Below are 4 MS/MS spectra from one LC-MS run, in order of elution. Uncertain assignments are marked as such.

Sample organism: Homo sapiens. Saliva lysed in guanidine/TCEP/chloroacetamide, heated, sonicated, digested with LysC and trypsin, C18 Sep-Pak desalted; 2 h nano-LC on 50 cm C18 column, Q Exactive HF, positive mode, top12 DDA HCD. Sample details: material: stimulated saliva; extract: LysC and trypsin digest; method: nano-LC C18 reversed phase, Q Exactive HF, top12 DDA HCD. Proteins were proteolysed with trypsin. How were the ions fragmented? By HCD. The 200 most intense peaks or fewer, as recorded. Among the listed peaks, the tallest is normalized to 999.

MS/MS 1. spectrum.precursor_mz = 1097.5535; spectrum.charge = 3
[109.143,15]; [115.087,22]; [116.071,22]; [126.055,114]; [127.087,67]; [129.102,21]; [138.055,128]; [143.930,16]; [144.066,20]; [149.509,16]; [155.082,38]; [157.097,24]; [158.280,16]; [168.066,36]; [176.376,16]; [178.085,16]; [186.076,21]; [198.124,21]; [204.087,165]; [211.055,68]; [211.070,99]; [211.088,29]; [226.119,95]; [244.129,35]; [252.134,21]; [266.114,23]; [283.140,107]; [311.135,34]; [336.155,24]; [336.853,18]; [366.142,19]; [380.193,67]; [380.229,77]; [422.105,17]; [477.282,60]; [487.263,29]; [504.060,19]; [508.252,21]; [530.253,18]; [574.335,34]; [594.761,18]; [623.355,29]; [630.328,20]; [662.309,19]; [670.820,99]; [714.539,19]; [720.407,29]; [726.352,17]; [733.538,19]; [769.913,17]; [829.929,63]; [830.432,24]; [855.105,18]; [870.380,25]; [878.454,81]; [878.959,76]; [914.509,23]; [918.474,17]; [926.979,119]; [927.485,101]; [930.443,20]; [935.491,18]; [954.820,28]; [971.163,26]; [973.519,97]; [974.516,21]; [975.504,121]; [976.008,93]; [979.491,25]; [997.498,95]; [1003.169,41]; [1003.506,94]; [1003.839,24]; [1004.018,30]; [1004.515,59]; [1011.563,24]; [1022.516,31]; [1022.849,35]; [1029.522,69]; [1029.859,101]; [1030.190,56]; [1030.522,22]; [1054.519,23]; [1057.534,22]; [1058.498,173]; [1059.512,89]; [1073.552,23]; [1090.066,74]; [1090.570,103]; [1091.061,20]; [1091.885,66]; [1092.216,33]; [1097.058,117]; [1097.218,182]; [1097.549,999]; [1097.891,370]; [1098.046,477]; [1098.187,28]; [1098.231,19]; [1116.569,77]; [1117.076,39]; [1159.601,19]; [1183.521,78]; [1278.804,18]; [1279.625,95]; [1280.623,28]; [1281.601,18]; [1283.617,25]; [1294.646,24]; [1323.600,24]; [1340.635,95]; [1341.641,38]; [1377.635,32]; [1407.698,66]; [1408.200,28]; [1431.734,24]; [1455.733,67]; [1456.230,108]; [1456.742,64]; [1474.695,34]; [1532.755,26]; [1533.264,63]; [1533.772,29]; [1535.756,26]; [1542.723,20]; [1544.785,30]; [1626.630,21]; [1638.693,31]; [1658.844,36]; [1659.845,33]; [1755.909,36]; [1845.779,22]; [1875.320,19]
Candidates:
* PQGPPPQGGNKPQGPPPPGKPQGPPPQGDNKSR: possible
Precursor neutral mass: 3289.639 Da
Peak identities: [(198.124, "a2+"), (226.119, "b2+"), (266.114, "b3-NH3+"), (283.140, "b3+"), (380.193, "b4+"), (487.263, "y4-NH3+"), (918.474, "y18-H2O++"), (930.443, "b10+"), (1090.066, "b23-NH3++"), (1090.570, "b23-NH3++ isotope"), (1091.885, "p-NH3+++"), (1092.216, "p-NH3+++ isotope"), (1544.785, "y15-H2O+")]

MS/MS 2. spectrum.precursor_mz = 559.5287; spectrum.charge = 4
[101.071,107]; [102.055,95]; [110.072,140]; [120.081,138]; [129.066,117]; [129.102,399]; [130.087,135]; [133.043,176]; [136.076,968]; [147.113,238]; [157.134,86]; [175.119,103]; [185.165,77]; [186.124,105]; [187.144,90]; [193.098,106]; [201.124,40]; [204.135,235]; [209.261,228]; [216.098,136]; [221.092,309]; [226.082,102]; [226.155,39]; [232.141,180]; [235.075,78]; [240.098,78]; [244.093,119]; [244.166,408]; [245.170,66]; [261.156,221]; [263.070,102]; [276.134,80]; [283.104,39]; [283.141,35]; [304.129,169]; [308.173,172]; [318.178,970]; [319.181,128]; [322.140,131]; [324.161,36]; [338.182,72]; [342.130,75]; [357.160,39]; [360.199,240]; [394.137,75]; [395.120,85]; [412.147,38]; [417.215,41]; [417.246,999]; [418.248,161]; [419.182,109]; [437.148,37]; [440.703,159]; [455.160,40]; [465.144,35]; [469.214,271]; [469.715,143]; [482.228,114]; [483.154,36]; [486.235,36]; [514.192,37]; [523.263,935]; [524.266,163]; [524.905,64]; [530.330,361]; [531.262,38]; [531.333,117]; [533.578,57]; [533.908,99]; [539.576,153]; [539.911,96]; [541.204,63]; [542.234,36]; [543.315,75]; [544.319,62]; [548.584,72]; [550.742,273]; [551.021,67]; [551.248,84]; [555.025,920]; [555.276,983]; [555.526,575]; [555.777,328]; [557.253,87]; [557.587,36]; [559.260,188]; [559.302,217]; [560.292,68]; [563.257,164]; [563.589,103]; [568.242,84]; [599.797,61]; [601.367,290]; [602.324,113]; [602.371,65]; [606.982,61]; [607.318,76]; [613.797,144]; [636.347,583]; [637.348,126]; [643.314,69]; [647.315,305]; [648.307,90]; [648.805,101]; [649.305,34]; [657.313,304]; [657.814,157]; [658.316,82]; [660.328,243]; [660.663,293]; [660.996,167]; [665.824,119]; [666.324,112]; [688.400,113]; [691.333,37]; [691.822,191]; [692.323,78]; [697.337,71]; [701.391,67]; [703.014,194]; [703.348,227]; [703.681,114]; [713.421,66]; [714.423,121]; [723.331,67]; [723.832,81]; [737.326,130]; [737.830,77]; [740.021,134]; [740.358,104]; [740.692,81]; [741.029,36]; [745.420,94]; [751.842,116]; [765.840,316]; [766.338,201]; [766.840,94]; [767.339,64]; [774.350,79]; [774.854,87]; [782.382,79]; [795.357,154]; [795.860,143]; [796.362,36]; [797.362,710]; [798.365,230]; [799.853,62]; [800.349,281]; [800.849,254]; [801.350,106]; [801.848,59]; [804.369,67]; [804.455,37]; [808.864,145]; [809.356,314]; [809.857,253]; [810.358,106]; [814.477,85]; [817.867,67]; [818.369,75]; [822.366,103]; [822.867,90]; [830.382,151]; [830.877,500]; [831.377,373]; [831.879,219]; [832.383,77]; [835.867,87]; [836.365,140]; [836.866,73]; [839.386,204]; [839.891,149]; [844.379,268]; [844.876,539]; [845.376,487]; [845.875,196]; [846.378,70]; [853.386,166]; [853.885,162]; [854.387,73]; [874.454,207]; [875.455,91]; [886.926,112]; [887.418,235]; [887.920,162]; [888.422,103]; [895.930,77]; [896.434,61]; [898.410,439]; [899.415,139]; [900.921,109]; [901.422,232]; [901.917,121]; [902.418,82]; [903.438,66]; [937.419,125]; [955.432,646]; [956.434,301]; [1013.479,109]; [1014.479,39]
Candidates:
* QQC(cam)VRGGPRGFSC(cam)GSAIVGGGK: confident
Theoretical neutral mass: 2234.0797 Da
Precursor neutral mass: 2234.086 Da
Order taken from the database: V4-R5, G6-S12
Peak identities: [(101.071, "a1+"), (120.081, "imm(F)"), (129.102, "y1-H2O+"), (130.087, "y1-NH3+"), (133.043, "imm(C(cam))"), (147.113, "y1+"), (186.124, "y2-H2O+"), (204.135, "y2+"), (216.098, "GSA internal"), (240.098, "b2-NH3+"), (261.156, "y3+"), (318.178, "y4+"), (319.181, "y4+ isotope"), (417.246, "y5+"), (418.248, "y5+ isotope"), (530.330, "y6+"), (531.333, "y6+ isotope"), (555.025, "p-H2O++++"), (555.276, "p-NH3++++"), (555.526, "p-NH3++++ isotope"), (555.777, "p-NH3++++ 2nd isotope"), (601.367, "y7+"), (602.371, "y7+ isotope"), (606.982, "y19+++"), (607.318, "y19+++ isotope"), (613.797, "b11-NH3++"), (657.313, "b12-NH3++"), (657.814, "b12-NH3++ isotope"), (658.316, "b12-NH3++ 2nd isotope"), (660.328, "y20+++"), (660.663, "y20+++ isotope"), (660.996, "y20+++ 2nd isotope"), (665.824, "b12++"), (666.324, "b12++ isotope"), (688.400, "y8+"), (703.014, "y21+++"), (703.348, "y21+++ isotope"), (703.681, "y21+++ 2nd isotope"), (737.326, "b13-NH3++"), (737.830, "b13-NH3++ isotope"), (745.420, "y9+"), (765.840, "b14-NH3++"), (766.338, "b14-NH3++ isotope"), (766.840, "b14-NH3++ 2nd isotope"), (767.339, "b14-NH3++ 3rd isotope"), (774.350, "b14++"), (774.854, "b14++ isotope"), (782.382, "y17++"), (808.864, "b15-H2O++"), (809.356, "b15-NH3++"), (809.857, "b15-NH3++ isotope"), (810.358, "b15-NH3++ 2nd isotope"), (817.867, "b15++"), (818.369, "b15++ isotope"), (844.379, "b16-H2O++"), (844.876, "b16-NH3++"), (845.376, "b16-NH3++ isotope"), (845.875, "b16-NH3++ 2nd isotope"), (846.378, "b16-NH3++ 3rd isotope"), (853.386, "b16++"), (853.885, "b16++ isotope"), (854.387, "b16++ 2nd isotope"), (900.921, "b17-H2O++"), (901.422, "b17-NH3++"), (901.917, "b17-NH3++ isotope"), (902.418, "b17-NH3++ 2nd isotope")]

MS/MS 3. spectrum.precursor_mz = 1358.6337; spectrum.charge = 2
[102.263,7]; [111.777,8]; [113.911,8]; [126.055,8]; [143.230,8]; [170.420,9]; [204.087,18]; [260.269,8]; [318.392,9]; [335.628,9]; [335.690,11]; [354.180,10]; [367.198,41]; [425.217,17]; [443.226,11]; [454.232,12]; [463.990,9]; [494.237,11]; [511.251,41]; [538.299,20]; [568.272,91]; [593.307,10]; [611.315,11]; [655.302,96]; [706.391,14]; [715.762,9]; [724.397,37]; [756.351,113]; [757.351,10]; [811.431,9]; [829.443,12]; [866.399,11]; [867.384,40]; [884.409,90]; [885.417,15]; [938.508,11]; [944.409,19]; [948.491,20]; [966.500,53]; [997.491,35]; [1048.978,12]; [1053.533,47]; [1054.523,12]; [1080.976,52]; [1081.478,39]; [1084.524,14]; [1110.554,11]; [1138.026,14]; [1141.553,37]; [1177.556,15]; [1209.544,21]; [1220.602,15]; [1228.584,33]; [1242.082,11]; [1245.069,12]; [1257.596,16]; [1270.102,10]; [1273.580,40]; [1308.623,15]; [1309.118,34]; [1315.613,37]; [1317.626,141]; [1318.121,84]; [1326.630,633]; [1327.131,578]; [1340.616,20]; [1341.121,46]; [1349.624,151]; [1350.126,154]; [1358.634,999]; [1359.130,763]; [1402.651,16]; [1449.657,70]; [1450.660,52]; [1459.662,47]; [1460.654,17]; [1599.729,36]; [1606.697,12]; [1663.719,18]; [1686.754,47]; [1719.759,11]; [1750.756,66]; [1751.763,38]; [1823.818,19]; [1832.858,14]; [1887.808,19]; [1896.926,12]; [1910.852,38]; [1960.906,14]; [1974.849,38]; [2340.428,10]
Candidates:
* LGGAGSISVSHSGM(ox)GSSSGSIQTSGGSGYK: confident
Theoretical neutral mass: 2715.2406 Da
Precursor neutral mass: 2715.253 Da
Order taken from the database: L1-G2, G5-S6, S8-V9, G28-K30
Peak identities: [(367.198, "y3+"), (425.217, "b6-H2O+"), (443.226, "b6+"), (454.232, "y4+"), (511.251, "y5+"), (538.299, "b7-H2O+"), (568.272, "y6+"), (655.302, "y7+"), (724.397, "b9-H2O+"), (756.351, "y8+"), (757.351, "y8+ isotope"), (811.431, "b10-H2O+"), (829.443, "b10+"), (866.399, "y9-H2O+"), (867.384, "y9-NH3+"), (884.409, "y9+"), (885.417, "y9+ isotope"), (938.508, "a11+"), (944.409, "y20++"), (948.491, "b11-H2O+"), (966.500, "b11+"), (997.491, "y10+"), (1048.978, "y23-CH4SO++"), (1053.533, "b12+"), (1080.976, "y23++"), (1081.478, "y23++ isotope"), (1084.524, "y11+"), (1110.554, "b13+"), (1141.553, "y12+"), (1209.544, "y26++"), (1228.584, "y13+"), (1245.069, "y27++"), (1257.596, "b14+"), (1273.580, "y28++"), (1315.613, "y14+"), (1326.630, "p-CH4SO++"), (1327.131, "p-CH4SO++ isotope"), (1349.624, "p-H2O++"), (1350.126, "p-H2O++ isotope"), (1358.634, "p++"), (1359.130, "p++ isotope"), (1402.651, "y15+"), (1459.662, "y16+"), (1460.654, "y16+ isotope"), (1599.729, "y18-CH4SO+"), (1606.697, "y17+"), (1663.719, "y18+"), (1686.754, "y19-CH4SO+"), (1719.759, "b20+"), (1750.756, "y19+"), (1751.763, "y19+ isotope"), (1823.818, "y20-CH4SO+"), (1832.858, "b21+"), (1887.808, "y20+"), (1910.852, "y21-CH4SO+"), (1960.906, "b22+"), (1974.849, "y21+")]

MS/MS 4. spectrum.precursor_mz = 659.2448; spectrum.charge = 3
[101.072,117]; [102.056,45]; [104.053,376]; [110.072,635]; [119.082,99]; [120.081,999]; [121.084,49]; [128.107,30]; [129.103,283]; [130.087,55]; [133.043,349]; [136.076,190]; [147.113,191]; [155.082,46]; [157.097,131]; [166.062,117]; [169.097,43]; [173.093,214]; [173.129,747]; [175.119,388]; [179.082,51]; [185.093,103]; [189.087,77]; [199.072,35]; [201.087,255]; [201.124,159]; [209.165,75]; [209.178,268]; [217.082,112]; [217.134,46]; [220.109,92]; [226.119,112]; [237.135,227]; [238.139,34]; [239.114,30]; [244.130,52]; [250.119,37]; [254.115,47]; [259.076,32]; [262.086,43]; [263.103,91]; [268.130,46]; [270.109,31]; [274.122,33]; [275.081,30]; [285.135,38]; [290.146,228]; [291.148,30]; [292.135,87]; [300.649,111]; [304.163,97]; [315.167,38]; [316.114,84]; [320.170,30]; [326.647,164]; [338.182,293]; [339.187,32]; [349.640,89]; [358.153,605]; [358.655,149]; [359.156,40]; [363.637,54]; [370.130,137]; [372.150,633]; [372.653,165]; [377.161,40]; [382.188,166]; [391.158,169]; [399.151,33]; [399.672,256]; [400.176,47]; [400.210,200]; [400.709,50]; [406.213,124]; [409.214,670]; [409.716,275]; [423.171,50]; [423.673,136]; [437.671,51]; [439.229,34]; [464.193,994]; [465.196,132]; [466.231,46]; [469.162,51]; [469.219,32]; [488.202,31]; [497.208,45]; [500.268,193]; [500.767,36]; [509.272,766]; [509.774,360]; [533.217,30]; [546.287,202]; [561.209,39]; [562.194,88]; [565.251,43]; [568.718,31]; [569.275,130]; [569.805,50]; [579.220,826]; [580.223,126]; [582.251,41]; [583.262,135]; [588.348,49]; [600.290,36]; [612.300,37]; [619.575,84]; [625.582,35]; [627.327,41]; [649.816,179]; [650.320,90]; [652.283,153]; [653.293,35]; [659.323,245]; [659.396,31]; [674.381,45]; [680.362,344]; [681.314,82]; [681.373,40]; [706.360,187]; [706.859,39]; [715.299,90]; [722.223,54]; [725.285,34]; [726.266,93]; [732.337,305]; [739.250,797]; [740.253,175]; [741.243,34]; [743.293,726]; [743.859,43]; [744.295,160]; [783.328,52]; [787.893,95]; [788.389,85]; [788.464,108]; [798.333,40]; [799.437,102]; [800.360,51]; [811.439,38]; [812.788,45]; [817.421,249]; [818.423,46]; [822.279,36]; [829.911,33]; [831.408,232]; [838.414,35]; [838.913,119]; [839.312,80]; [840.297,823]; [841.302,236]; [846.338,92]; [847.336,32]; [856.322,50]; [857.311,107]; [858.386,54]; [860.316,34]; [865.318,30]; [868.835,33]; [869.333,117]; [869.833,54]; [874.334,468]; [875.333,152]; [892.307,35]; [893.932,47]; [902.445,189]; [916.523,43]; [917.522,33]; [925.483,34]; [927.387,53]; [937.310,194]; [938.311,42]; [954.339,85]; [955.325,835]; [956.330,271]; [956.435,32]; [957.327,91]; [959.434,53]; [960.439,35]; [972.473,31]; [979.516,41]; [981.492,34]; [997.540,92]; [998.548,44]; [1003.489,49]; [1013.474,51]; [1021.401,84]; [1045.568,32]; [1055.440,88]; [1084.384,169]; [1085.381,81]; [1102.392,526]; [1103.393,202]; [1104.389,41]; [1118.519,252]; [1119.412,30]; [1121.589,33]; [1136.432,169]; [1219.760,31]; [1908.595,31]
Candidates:
* PFHSNC(cam)MFDTC(cam)N(deam)C(cam)ER: confident
Theoretical neutral mass: 1974.7117 Da
Precursor neutral mass: 1974.713 Da
Order taken from the database: P1-H3
Peak identities: [(102.056, "imm(E)"), (104.053, "imm(M)"), (110.072, "imm(H)"), (120.081, "imm(F)"), (121.084, "imm(F) isotope"), (133.043, "imm(C(cam))"), (175.119, "y1+"), (189.087, "DT-CO internal"), (199.072, "DT-H2O internal"), (217.082, "DT internal"), (217.134, "a2+"), (262.086, "TC(cam) internal"), (263.103, "FD internal"), (275.081, "NC(cam) internal"), (285.135, "FH internal"), (292.135, "b5++"), (304.163, "y2+"), (363.637, "b6-NH3++"), (370.130, "y5++"), (372.150, "b6++"), (372.653, "b6++ isotope"), (382.188, "b3+"), (437.671, "b7++"), (464.193, "y3+"), (465.196, "y3+ isotope"), (469.162, "y7-H2O++"), (469.219, "b4+"), (561.209, "y4-H2O+"), (562.194, "y4-NH3+"), (565.251, "b5-H2O+"), (568.718, "b9++"), (579.220, "y4+"), (580.223, "y4+ isotope"), (583.262, "b5+"), (715.299, "a6+"), (722.223, "y5-NH3+"), (725.285, "b6-H2O+"), (726.266, "b6-NH3+"), (739.250, "y5+"), (740.253, "y5+ isotope"), (743.293, "b6+"), (744.295, "b6+ isotope"), (840.297, "y6+"), (841.302, "y6+ isotope"), (846.338, "a7+"), (847.336, "a7+ isotope"), (856.322, "b7-H2O+"), (857.311, "b7-NH3+"), (874.334, "b7+"), (875.333, "b7+ isotope"), (892.307, "b14-H2O++"), (937.310, "y7-H2O+"), (938.311, "y7-H2O+ isotope"), (955.325, "y7+"), (956.330, "y7+ isotope"), (957.327, "y7+ 2nd isotope"), (1021.401, "b8+"), (1084.384, "y8-H2O+"), (1085.381, "y8-H2O+ isotope"), (1102.392, "y8+"), (1103.393, "y8+ isotope"), (1104.389, "y8+ 2nd isotope"), (1119.412, "b9-NH3+"), (1136.432, "b9+")]